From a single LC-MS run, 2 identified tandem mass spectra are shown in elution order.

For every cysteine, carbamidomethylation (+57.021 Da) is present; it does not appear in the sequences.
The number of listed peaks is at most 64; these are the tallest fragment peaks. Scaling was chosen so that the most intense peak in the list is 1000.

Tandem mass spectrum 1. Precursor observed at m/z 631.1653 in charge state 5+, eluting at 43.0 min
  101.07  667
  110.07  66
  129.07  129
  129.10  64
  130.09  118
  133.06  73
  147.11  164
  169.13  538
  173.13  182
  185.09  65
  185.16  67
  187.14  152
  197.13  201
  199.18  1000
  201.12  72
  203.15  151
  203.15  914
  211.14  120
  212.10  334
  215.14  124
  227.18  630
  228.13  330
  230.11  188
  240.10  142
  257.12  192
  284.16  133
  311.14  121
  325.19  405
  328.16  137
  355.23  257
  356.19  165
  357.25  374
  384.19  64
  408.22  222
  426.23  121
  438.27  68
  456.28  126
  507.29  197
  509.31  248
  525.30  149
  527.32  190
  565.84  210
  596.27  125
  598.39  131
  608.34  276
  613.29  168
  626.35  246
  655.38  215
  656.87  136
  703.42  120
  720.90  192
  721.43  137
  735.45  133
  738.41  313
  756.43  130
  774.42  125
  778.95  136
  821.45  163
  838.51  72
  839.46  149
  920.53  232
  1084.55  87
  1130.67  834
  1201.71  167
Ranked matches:
* IIQTAQTTPVQTVTIVQQAPLGQHQLPIK (secure, 99%)
Precursor mass error: +4.3 ppm
Protein match: Forkhead box protein K2 (FOXK2, Q01167)
Measured neutral mass: 3150.790 Da
Order not fixed by the main ion series: T8-I15, V16-Q18, P20-L21, G22-Q23, Q25-L26, P27-I28
Ions assigned:
  101.07  667 [Q immonium]
  110.07  66 [H immonium]
  129.07  129 [?]
  129.10  64 [y(1)-H2O]
  130.09  118 [y(1)-NH3]
  133.06  73 [?]
  147.11  164 [y(1)]
  169.13  538 [internal PV-CO]
  173.13  182 [internal TV-CO]
  185.09  65 [?]
  185.16  67 [?]
  187.14  152 [internal TI-CO]
  197.13  201 [internal PV]
  199.18  1000 [a(2)]
  201.12  72 [internal TV]
  203.15  151 [?]
  203.15  914 [?]
  211.14  120 [internal PL]
  212.10  334 [internal QT-H2O]
  215.14  124 [internal TI]
  227.18  630 [b(2)]
  228.13  330 [internal VQ]
  230.11  188 [internal QT]
  240.10  142 [?]
  257.12  192 [internal QQ]
  284.16  133 [?]
  311.14  121 [?]
  325.19  405 [internal PVQ]
  328.16  137 [internal QQA]
  355.23  257 [b(3)]
  356.19  165 [internal VQQ]
  357.25  374 [y(3)]
  384.19  64 [?]
  408.22  222 [?]
  426.23  121 [internal TPVQ]
  438.27  68 [b(4)-H2O]
  456.28  126 [b(4)]
  507.29  197 [?]
  509.31  248 [b(5)-H2O]
  525.30  149 [internal PVQTV]
  527.32  190 [b(5)]
  565.84  210 [y(10)++]
  596.27  125 [?]
  598.39  131 [y(5)]
  608.34  276 [?]
  613.29  168 [?]
  626.35  246 [internal PVQTVT]
  655.38  215 [b(6)]
  656.87  136 [y(12)-NH3++]
  703.42  120 [?]
  720.90  192 [y(13)-NH3++]
  721.43  137 [?]
  735.45  133 [y(6)]
  738.41  313 [b(7)-H2O]
  756.43  130 [b(7)]
  774.42  125 [?]
  778.95  136 [y(14)++]
  821.45  163 [?]
  838.51  72 [?]
  839.46  149 [b(8)-H2O]
  920.53  232 [y(8)]
  1084.55  87 [?]
  1130.67  834 [y(10)]
  1201.71  167 [y(11)]

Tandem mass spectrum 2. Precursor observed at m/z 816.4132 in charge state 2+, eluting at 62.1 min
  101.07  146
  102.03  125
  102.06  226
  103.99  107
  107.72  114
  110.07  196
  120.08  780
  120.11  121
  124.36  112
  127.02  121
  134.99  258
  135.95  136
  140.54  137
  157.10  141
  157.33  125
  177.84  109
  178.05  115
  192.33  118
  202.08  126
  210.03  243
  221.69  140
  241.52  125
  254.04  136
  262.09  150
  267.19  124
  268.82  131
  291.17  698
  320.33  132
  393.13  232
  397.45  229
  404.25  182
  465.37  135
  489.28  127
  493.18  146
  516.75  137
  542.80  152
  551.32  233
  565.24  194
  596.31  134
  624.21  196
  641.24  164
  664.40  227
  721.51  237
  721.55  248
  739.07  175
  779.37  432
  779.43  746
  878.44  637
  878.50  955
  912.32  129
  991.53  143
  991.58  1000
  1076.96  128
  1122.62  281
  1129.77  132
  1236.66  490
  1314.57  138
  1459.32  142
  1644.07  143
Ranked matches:
* FTM(+15.99)NMLVDIFLGSK (secure, 99%)
Precursor mass error: +1.2 ppm
Protein match: RecQ-like DNA helicase BLM (BLM, P54132)
Measured neutral mass: 1630.812 Da
Order not fixed by the main ion series: F1-M3, G12-K14
Ions assigned:
  101.07  146 [?]
  102.03  125 [?]
  102.06  226 [?]
  103.99  107 [?]
  107.72  114 [?]
  110.07  196 [?]
  120.08  780 [F immonium]
  120.11  121 [?]
  124.36  112 [?]
  127.02  121 [?]
  134.99  258 [?]
  135.95  136 [?]
  140.54  137 [?]
  157.10  141 [?]
  157.33  125 [?]
  177.84  109 [?]
  178.05  115 [?]
  192.33  118 [?]
  202.08  126 [?]
  210.03  243 [?]
  221.69  140 [?]
  241.52  125 [?]
  254.04  136 [?]
  262.09  150 [internal M(+15.99)N]
  267.19  124 [?]
  268.82  131 [?]
  291.17  698 [y(3)]
  320.33  132 [?]
  393.13  232 [internal M(+15.99)NM]
  397.45  229 [?]
  404.25  182 [y(4)]
  465.37  135 [?]
  489.28  127 [?]
  493.18  146 [b(4)-NH3]
  516.75  137 [?]
  542.80  152 [?]
  551.32  233 [y(5)]
  565.24  194 [?]
  596.31  134 [?]
  624.21  196 [b(5)-NH3]
  641.24  164 [b(5)]
  664.40  227 [y(6)]
  721.51  237 [?]
  721.55  248 [?]
  739.07  175 [?]
  779.37  432 [?]
  779.43  746 [y(7)]
  878.44  637 [?]
  878.50  955 [y(8)]
  912.32  129 [?]
  991.53  143 [?]
  991.58  1000 [y(9)]
  1076.96  128 [?]
  1122.62  281 [y(10)]
  1129.77  132 [?]
  1236.66  490 [y(11)]
  1314.57  138 [?]
  1459.32  142 [?]
  1644.07  143 [?]

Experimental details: The sample derives from Homo sapiens. The sample: strain: U2OS; material: cells; method: Q Exactive HF; fraction: F6. The protease used was trypsin. The fragmentation method was HCD.